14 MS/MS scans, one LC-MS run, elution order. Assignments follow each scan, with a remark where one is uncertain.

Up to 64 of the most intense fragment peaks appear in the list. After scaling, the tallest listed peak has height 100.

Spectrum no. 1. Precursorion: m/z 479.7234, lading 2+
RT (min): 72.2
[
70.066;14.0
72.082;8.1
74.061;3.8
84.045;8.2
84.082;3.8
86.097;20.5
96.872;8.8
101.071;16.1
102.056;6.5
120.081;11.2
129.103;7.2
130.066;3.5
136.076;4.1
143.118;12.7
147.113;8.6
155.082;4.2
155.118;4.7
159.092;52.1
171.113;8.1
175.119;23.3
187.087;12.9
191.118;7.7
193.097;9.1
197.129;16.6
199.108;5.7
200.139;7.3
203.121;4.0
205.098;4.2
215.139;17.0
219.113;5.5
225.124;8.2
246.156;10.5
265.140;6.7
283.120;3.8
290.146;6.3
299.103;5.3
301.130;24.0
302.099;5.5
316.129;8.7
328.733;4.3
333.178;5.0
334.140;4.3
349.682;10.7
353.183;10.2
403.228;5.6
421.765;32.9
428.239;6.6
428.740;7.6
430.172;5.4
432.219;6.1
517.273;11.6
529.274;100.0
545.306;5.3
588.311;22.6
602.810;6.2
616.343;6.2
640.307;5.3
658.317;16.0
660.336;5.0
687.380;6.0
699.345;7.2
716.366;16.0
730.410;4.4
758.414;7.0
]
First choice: GGWEPGEAR (prob. 99%)
Modifications: none
Matched intensity: 39%
Fragment assignments: 70.07 -> immonium P, 84.05 -> immonium E-H2O, 102.06 -> immonium E, 159.09 -> immonium W, 175.12 -> y1, 246.16 -> y2, 265.14 -> y5++, 283.12 -> b3-H2O, 301.13 -> b3, 430.17 -> b4, 432.22 -> y4, 529.27 -> y5, 640.31 -> y6-H2O, 658.32 -> y6

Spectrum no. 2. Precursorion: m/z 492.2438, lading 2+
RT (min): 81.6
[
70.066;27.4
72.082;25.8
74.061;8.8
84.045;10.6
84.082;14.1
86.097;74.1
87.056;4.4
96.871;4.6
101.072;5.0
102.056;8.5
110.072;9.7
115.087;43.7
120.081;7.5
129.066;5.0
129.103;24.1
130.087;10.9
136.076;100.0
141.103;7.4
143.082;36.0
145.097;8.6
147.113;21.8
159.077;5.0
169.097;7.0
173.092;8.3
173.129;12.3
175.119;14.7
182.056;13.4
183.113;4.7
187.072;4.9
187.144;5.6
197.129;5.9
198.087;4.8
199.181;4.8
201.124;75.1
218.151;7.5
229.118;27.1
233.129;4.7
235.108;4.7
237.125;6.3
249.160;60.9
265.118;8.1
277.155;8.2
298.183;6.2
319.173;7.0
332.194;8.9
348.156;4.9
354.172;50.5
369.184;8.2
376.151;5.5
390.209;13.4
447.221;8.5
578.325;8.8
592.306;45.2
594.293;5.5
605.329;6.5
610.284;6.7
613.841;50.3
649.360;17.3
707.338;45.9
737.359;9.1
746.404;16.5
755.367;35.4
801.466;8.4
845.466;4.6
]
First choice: DLYTTASGR (prob. 99%)
Modifications: none
Matched intensity: 38%
Fragment assignments: 74.06 -> immonium T, 86.10 -> immonium L/I, 136.08 -> immonium Y, 175.12 -> y1, 201.12 -> a2, 229.12 -> b2, 237.13 -> y5-H2O++, 319.17 -> y3, 369.18 -> y7-H2O++, 390.21 -> y4, 592.31 -> y6, 737.36 -> y7-H2O, 755.37 -> y7

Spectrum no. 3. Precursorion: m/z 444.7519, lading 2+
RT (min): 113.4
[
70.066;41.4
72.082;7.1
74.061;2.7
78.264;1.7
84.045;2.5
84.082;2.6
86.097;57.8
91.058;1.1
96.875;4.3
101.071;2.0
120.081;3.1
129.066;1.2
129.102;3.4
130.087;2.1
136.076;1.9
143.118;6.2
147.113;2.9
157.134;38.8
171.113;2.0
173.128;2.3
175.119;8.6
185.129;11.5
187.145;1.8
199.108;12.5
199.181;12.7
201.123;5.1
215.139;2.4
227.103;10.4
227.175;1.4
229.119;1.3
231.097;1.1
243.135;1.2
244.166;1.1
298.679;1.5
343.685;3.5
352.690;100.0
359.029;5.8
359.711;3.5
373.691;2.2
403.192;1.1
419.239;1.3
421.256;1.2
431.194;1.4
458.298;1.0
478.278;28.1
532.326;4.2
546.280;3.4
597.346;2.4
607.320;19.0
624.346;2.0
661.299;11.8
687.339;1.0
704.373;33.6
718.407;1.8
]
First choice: ALPEGFVR (prob. 98%)
Modifications: none
Matched intensity: 78%
Fragment assignments: 70.07 -> immonium P, 72.08 -> immonium V, 84.05 -> immonium E-H2O, 86.10 -> immonium L/I, 120.08 -> immonium F, 157.13 -> a2, 175.12 -> y1, 185.13 -> b2, 199.11 -> int(PE-CO), 227.10 -> int(PE), 343.69 -> y6-H2O++, 352.69 -> y6++, 421.26 -> y3, 431.19 -> int(PEGF), 478.28 -> y4, 607.32 -> y5, 704.37 -> y6

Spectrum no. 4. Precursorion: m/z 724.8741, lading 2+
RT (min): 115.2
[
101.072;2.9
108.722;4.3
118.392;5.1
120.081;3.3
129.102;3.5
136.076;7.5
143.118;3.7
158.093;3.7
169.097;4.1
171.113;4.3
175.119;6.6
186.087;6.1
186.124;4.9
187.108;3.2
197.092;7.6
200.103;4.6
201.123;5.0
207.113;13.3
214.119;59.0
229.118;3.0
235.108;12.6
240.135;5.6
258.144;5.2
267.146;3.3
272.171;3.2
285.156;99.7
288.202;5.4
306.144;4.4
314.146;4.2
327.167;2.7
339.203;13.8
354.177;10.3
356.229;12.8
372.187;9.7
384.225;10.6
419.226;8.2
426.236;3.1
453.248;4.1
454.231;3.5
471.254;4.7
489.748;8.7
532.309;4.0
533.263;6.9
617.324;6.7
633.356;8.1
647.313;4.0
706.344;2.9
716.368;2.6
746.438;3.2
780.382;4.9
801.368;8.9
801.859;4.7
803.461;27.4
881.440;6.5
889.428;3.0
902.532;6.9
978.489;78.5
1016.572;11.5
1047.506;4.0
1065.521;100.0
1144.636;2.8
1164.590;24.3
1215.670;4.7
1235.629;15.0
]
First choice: VNAVSPTYAEEIR (prob. 99%)
Modifications: none
Matched intensity: 76%
Fragment assignments: 136.08 -> immonium Y, 143.12 -> int(AV-CO), 158.09 -> y1-NH3, 169.10 -> int(VS-H2O), 171.11 -> int(AV), 175.12 -> y1, 186.09 -> int(NA), 186.12 -> a2, 187.11 -> int(VS), 197.09 -> b2-NH3, 207.11 -> int(YA-CO), 214.12 -> b2, 235.11 -> int(YA), 240.14 -> int(AVS-H2O), 258.14 -> int(AVS), 267.15 -> b3-H2O, 285.16 -> b3, 288.20 -> y2, 356.23 -> a4, 372.19 -> int(NAVS), 384.23 -> b4, 453.25 -> b5-H2O, 454.23 -> b5-NH3, 471.25 -> b5, 489.75 -> y8++, 533.26 -> y9++, 617.32 -> y5, 716.37 -> p-NH3++, 780.38 -> y6, 881.44 -> y7, 978.49 -> y8, 1047.51 -> y9-H2O, 1065.52 -> y9, 1164.59 -> y10, 1235.63 -> y11

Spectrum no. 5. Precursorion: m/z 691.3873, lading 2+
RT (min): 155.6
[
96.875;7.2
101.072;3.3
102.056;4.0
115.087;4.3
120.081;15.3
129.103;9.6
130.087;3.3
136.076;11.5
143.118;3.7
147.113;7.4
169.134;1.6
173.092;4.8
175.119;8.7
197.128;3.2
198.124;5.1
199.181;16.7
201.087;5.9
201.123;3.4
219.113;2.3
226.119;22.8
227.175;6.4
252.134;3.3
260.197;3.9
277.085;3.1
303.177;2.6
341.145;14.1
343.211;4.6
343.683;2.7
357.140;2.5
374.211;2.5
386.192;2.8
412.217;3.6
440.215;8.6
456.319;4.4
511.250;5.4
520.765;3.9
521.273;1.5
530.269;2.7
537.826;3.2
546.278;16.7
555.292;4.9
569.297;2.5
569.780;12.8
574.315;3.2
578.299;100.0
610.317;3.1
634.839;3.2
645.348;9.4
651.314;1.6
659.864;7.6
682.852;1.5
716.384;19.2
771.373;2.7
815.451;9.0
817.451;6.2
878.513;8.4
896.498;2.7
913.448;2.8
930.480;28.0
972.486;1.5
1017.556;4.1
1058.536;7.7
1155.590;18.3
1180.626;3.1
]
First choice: LLPQDVAVGWQR (prob. 99%)
Modifications: none
Matched intensity: 65%
Fragment assignments: 101.07 -> immonium Q, 175.12 -> y1, 198.12 -> int(PQ-CO), 199.18 -> a2, 226.12 -> int(PQ), 227.18 -> b2, 303.18 -> y2, 341.15 -> int(PQD), 440.22 -> int(PQDV), 511.25 -> int(PQDVA), 520.77 -> y9-H2O++, 546.28 -> y4, 569.30 -> y10-H2O++, 569.78 -> y10-NH3++, 578.30 -> y10++, 610.32 -> int(PQDVAV), 634.84 -> y11++, 645.35 -> y5, 716.38 -> y6, 815.45 -> y7, 913.45 -> y8-NH3, 930.48 -> y8, 1058.54 -> y9, 1155.59 -> y10

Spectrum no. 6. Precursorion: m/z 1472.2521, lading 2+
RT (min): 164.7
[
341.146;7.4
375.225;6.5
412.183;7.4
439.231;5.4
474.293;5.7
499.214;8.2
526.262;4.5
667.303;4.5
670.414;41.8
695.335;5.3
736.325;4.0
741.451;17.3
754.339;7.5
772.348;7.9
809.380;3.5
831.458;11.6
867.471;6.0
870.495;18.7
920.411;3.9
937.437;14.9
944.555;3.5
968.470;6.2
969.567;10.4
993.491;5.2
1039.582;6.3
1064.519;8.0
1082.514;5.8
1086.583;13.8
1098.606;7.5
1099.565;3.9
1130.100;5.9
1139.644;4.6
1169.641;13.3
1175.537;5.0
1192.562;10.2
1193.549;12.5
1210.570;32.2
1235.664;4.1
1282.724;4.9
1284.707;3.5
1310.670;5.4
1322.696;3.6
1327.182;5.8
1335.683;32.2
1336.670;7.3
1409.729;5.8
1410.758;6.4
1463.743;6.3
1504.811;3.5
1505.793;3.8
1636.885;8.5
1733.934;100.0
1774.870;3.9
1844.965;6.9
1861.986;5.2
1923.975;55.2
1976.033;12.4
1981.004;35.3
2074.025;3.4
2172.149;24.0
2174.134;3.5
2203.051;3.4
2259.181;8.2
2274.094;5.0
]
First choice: SSVPNEASPVNQPPEQIAEVEAPVVEVK (prob. 99%)
Modifications: none
Matched intensity: 69%
Fragment assignments: 341.15 -> int(PNE), 375.23 -> y3, 412.18 -> int(PNEA), 439.23 -> int(PVNQ), 474.29 -> y4, 499.21 -> int(PNEAS), 667.30 -> b7-H2O, 670.41 -> y6, 741.45 -> y7, 754.34 -> b8-H2O, 772.35 -> b8, 867.47 -> y16++, 870.50 -> y8, 968.47 -> b10, 969.57 -> y9, 1082.51 -> b11, 1086.58 -> y20++, 1098.61 -> y10, 1130.10 -> y21++, 1169.64 -> y11, 1192.56 -> b12-H2O, 1193.55 -> b12-NH3, 1210.57 -> b12, 1282.72 -> y12, 1327.18 -> y25-NH3++, 1335.68 -> y25++, 1463.74 -> p-NH3++, 1636.89 -> y15, 1733.93 -> y16, 1774.87 -> b17, 1844.97 -> y17-NH3, 1861.99 -> y17, 1976.03 -> y18, 2074.03 -> b20, 2172.15 -> y20, 2203.05 -> b21, 2259.18 -> y21, 2274.09 -> b22

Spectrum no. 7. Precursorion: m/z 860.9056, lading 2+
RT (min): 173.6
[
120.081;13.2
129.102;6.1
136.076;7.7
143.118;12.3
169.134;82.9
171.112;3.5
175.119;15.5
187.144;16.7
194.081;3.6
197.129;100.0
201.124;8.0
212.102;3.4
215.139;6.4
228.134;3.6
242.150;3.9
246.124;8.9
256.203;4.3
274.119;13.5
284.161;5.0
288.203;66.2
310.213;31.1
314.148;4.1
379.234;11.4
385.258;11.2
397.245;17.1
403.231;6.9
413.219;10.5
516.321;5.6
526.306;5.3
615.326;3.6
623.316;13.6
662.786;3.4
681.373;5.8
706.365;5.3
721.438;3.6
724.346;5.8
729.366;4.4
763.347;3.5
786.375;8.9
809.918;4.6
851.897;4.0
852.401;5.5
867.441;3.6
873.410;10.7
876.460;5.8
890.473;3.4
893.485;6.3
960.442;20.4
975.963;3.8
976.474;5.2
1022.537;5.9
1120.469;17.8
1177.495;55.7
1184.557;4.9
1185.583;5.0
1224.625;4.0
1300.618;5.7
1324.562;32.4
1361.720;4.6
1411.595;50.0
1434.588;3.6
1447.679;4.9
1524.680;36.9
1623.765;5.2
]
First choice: PVLSFGC(cam)SSYGYDLR (prob. 90%)
Modifications: carbamidomethylation on C7
Matched intensity: 73%
Fragment assignments: 120.08 -> immonium F, 136.08 -> immonium Y, 169.13 -> a2, 175.12 -> y1, 197.13 -> b2, 201.12 -> int(LS), 288.20 -> y2, 310.21 -> b3, 379.23 -> b4-H2O, 397.25 -> b4, 403.23 -> y3, 526.31 -> b5-H2O, 623.32 -> y5, 662.79 -> y11++, 786.38 -> y6, 851.90 -> p-H2O++, 852.40 -> p-H2O++ isotope, 873.41 -> y7, 960.44 -> y8, 1120.47 -> y9, 1177.50 -> y10, 1324.56 -> y11, 1411.60 -> y12, 1524.68 -> y13

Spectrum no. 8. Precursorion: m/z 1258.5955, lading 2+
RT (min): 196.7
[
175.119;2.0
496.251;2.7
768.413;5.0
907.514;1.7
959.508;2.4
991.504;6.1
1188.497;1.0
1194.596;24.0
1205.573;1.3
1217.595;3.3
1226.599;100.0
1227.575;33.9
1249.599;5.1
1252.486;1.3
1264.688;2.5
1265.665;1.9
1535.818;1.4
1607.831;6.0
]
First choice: ANSM(ox)DIAM(ox)DRDNLVTVIESAYR (prob. 60%) / something else (prob. 40%)
Fragment assignments: 175.12 -> y1, 496.25 -> y4, 768.41 -> y13++, 959.51 -> y17-CH4SO++, 991.50 -> y17++, 1188.50 -> b11-CH4SO, 1226.60 -> p-CH4SO++, 1252.49 -> b11, 1264.69 -> y11, 1535.82 -> y13

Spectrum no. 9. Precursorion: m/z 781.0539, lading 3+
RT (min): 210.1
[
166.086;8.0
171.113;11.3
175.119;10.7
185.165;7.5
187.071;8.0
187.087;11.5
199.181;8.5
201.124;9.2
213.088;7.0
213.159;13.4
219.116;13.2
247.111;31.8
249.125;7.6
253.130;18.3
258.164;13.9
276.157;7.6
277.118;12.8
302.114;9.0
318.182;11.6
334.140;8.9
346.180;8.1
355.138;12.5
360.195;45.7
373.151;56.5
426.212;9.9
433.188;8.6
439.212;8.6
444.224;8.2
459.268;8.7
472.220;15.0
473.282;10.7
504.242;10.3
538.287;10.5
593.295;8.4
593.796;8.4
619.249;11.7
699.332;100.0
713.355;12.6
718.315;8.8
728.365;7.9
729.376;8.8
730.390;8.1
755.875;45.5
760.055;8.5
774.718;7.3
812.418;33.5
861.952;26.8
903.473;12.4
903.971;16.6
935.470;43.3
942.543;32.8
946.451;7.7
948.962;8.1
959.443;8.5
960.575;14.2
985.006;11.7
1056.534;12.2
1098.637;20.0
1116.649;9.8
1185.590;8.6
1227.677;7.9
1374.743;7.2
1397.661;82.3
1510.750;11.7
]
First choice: ADWVM(ox)VLLPDEFQKDVYEK (prob. 99%)
Modifications: oxidation on M5
Matched intensity: 70%
Fragment assignments: 185.17 -> int(VL-CO), 187.07 -> b2, 213.09 -> int(PD), 213.16 -> int(VL), 219.12 -> int(VM(ox)-CO), 247.11 -> int(VM(ox)), 249.13 -> int(EF-CO), 276.16 -> y2, 277.12 -> int(EF), 302.11 -> int(DW), 346.18 -> int(VM(ox)V), 355.14 -> b3-H2O, 360.20 -> int(M(ox)VL), 373.15 -> b3, 433.19 -> int(WVM(ox)), 444.22 -> a4, 472.22 -> b4, 473.28 -> int(M(ox)VLL), 538.29 -> y4, 593.30 -> y9++, 593.80 -> y9++ isotope, 619.25 -> b5, 699.33 -> y11++, 718.32 -> b6, 755.88 -> y12++, 812.42 -> y13++, 861.95 -> y14++, 903.47 -> y15-CH4SO++, 903.97 -> y15-CH4SO++ isotope, 935.47 -> y15++, 985.01 -> y16++, 1056.53 -> y8, 1185.59 -> y9, 1397.66 -> y11, 1510.75 -> y12

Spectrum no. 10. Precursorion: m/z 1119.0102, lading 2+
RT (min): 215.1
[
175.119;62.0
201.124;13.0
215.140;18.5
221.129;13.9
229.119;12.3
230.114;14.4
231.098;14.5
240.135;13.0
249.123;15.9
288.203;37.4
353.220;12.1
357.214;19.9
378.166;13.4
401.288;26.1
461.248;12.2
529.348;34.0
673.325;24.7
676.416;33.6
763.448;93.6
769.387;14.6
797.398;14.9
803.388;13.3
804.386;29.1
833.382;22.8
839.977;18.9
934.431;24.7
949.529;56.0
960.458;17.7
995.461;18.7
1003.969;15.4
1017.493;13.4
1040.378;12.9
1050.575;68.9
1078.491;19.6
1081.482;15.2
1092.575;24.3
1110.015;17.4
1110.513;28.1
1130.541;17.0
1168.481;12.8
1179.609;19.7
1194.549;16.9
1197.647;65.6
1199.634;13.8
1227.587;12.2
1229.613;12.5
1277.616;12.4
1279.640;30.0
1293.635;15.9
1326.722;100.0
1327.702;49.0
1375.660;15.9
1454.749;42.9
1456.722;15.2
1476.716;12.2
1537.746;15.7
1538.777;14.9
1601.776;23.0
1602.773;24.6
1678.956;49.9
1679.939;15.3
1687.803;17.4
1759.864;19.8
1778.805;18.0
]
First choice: TESC(cam)GTM(ox)QEFTWSFQLLR (prob. 99%)
Modifications: carbamidomethylation on C4 and oxidation on M7
Matched intensity: 45%
Fragment assignments: 175.12 -> y1, 221.13 -> int(FT-CO), 231.10 -> b2, 249.12 -> int(FT), 288.20 -> y2, 378.17 -> int(EFT), 401.29 -> y3, 529.35 -> y4, 676.42 -> y5, 763.45 -> y6, 949.53 -> y7, 1003.97 -> y16++, 1040.38 -> b9, 1050.58 -> y8, 1110.02 -> p-H2O++, 1110.51 -> p-H2O++ isotope, 1197.65 -> y9, 1454.75 -> y11, 1601.78 -> y12, 1602.77 -> y12 isotope, 1759.86 -> y14

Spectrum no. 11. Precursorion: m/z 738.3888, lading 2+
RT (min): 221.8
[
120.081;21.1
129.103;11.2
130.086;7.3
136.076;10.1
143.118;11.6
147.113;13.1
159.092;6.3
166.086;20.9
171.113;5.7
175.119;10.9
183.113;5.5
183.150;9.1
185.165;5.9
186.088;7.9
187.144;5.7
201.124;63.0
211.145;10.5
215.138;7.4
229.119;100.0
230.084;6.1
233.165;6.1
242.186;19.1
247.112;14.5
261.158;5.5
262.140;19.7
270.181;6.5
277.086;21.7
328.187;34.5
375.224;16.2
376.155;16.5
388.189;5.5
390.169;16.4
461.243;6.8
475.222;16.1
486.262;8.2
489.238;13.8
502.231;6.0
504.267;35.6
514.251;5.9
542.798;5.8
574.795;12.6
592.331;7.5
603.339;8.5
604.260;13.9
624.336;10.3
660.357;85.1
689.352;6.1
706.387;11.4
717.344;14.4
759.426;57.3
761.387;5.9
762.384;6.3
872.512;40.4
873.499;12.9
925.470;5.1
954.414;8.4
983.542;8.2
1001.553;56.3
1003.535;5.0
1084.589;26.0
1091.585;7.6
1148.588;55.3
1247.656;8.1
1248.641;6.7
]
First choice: DLVM(ox)ELVGVELDK (prob. 99%)
Modifications: oxidation on M4
Matched intensity: 76%
Fragment assignments: 129.10 -> y1-H2O, 130.09 -> y1-NH3, 147.11 -> y1, 201.12 -> a2, 229.12 -> b2, 247.11 -> int(VM(ox)), 262.14 -> y2, 270.18 -> int(LVG), 277.09 -> int(M(ox)E), 328.19 -> b3, 375.22 -> y3, 376.16 -> int(VM(ox)E), 390.17 -> int(M(ox)EL), 475.22 -> b4, 489.24 -> int(LVM(ox)E), 504.27 -> y4, 542.80 -> y10-CH4SO++, 574.80 -> y10++, 592.33 -> y11-CH4SO++, 603.34 -> y5, 604.26 -> b5, 624.34 -> y11++, 660.36 -> y6, 689.35 -> a6, 706.39 -> p-CH4SO++, 717.34 -> b6, 759.43 -> y7, 872.51 -> y8, 983.54 -> y9-H2O, 1001.55 -> y9, 1084.59 -> y10-CH4SO, 1148.59 -> y10, 1247.66 -> y11

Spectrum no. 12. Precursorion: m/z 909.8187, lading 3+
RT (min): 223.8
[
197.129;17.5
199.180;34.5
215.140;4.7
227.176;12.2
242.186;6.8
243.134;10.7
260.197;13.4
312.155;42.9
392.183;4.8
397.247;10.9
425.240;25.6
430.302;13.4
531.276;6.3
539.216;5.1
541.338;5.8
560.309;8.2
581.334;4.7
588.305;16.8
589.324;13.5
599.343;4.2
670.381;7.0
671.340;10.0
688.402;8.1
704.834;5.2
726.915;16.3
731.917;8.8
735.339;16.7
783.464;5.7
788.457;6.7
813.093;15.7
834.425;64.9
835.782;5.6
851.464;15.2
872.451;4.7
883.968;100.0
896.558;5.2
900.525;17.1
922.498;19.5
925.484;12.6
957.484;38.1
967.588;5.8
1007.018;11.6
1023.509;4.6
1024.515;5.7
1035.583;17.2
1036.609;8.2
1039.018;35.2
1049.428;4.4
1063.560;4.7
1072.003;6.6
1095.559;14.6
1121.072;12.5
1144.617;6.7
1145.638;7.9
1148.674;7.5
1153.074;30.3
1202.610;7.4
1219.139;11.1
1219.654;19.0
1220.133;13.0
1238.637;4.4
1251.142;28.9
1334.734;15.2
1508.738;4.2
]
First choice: LIPVDLYM(ox)PGC(cam)PPRPEAIFDAVIK (prob. 90%)
Modifications: oxidation on M8 and carbamidomethylation on C11
Matched intensity: 63%
Fragment assignments: 199.18 -> a2, 227.18 -> b2, 242.19 -> y2-H2O, 260.20 -> y2, 312.16 -> int(PVD), 392.18 -> int(DLY), 425.24 -> int(IPVD), 430.30 -> y4, 539.22 -> int(DLYM(ox)), 588.31 -> int(PVDLY), 726.92 -> y13++, 735.34 -> int(PVDLYM(ox)), 788.46 -> y7-NH3, 834.43 -> y22+++, 883.97 -> y16++, 925.48 -> y17-CH4SO++, 957.48 -> y17++, 1007.02 -> y18-CH4SO++, 1039.02 -> y18++, 1063.56 -> y19-CH4SO++, 1095.56 -> y19++, 1121.07 -> y20-CH4SO++, 1153.07 -> y20++, 1202.61 -> y21++, 1219.14 -> y22-CH4SO++, 1251.14 -> y22++

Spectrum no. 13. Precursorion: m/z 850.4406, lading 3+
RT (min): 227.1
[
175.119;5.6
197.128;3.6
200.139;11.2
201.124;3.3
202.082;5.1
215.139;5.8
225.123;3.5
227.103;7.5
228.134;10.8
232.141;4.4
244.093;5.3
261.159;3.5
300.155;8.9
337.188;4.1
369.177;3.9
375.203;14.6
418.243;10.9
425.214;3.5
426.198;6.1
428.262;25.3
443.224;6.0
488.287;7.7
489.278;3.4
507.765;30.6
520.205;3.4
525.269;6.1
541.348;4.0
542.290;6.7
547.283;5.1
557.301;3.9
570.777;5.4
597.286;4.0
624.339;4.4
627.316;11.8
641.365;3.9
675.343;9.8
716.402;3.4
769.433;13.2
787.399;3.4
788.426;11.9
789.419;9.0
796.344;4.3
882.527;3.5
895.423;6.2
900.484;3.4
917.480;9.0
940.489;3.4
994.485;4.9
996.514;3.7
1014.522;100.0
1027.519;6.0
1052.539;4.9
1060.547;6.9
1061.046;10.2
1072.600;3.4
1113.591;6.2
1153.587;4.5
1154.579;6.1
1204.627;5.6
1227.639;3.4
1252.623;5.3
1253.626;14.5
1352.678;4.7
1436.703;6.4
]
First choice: SNAGLVVYLFENEVPEIQEGSVR (prob. 90%)
Modifications: none
Matched intensity: 53%
Fragment assignments: 175.12 -> y1, 197.13 -> int(VP), 202.08 -> b2, 227.10 -> int(PE), 244.09 -> int(EN), 261.16 -> int(LF), 418.24 -> y4, 425.21 -> b5-H2O, 426.20 -> b5-NH3, 443.22 -> b5, 507.77 -> y9++, 520.21 -> int(FENE), 525.27 -> b6-NH3, 542.29 -> b6, 547.28 -> y5, 557.30 -> y10++, 597.29 -> int(PEIQE), 624.34 -> b7-NH3, 641.37 -> b7, 675.34 -> y6, 787.40 -> b8-NH3, 788.43 -> y7, 900.48 -> b9-NH3, 917.48 -> y8, 996.51 -> y9-H2O, 1014.52 -> y9, 1113.59 -> y10, 1436.70 -> b13

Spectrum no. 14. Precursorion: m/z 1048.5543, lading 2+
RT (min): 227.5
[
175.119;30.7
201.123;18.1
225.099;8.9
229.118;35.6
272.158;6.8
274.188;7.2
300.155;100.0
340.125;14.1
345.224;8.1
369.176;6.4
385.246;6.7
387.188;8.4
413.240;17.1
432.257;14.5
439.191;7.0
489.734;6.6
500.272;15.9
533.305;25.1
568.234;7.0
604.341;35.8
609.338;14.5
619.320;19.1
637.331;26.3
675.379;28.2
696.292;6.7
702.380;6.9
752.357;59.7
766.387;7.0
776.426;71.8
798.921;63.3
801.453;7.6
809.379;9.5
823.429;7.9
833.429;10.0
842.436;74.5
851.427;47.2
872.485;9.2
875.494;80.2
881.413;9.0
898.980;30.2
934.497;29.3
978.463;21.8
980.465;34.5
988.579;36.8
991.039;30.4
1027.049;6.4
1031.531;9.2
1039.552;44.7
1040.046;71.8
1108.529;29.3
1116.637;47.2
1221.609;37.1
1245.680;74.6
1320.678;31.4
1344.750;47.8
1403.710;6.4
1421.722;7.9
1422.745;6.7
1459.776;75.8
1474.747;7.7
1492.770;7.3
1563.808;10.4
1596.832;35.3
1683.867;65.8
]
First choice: DLAISHDVEQIVTAATSAVR (prob. 99%)
Modifications: none
Matched intensity: 92%
Fragment assignments: 175.12 -> y1, 201.12 -> a2, 225.10 -> int(SH), 229.12 -> b2, 272.16 -> a3, 274.19 -> y2, 300.16 -> b3, 340.13 -> int(SHD), 345.22 -> y3, 385.25 -> a4, 413.24 -> b4, 432.26 -> y4, 439.19 -> int(SHDV), 500.27 -> b5, 533.31 -> y5, 604.34 -> y6, 609.34 -> a6, 619.32 -> b6-H2O, 637.33 -> b6, 675.38 -> y7, 752.36 -> b7, 776.43 -> y8, 798.92 -> y15++, 823.43 -> a8, 842.44 -> y16++, 851.43 -> b8, 875.49 -> y9, 898.98 -> y17++, 934.50 -> y18++, 980.47 -> b9, 988.58 -> y10, 991.04 -> y19++, 1039.55 -> p-H2O++, 1040.05 -> p-NH3++, 1108.53 -> b10, 1116.64 -> y11, 1221.61 -> b11, 1245.68 -> y12, 1320.68 -> b12, 1344.75 -> y13, 1403.71 -> b13-H2O, 1421.72 -> b13, 1459.78 -> y14, 1474.75 -> b14-H2O, 1492.77 -> b14, 1563.81 -> b15, 1596.83 -> y15, 1683.87 -> y16

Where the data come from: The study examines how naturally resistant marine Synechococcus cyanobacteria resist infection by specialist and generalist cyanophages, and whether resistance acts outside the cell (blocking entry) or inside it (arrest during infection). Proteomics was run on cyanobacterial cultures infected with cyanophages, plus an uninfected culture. Experimental condition: organism: Synechococcus; treatment: cyanophage infection. Protein cleavage by trypsin. Fragmentation: HCD; instrument: Q Exactive.